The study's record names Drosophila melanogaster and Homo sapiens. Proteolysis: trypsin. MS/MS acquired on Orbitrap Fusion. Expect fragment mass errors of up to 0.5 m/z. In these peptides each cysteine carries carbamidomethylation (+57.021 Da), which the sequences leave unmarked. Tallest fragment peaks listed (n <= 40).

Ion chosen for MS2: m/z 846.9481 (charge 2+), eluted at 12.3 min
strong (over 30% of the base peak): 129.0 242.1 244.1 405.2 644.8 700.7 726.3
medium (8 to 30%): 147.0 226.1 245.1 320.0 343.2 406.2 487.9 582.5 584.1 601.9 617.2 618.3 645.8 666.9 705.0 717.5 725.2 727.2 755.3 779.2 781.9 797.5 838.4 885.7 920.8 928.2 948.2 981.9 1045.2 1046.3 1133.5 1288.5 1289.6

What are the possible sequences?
{"IKYPDQHMHTVVPK": "99%"}

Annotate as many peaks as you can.
- y1-H2O, 129.0
- y1, 147.0
- y2-H2O, 226.1
- b2, 242.1
- y2, 244.1
- y3, 343.2
- b3, 405.2
- b5, 617.2
- y11²⁺, 644.8
- y12²⁺, 726.3
- b9-NH3, 1133.5
- y11, 1288.5
- y11+i, 1289.6

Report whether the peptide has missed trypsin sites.
Missed sites: 1, after K2.

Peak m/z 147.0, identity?
At m/z 147.0 the ion is y1, which denotes the last residue (K), charge 1+.

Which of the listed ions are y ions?
y1, y2, y3, y11 and y12.

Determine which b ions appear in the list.
b2, b3 and b5.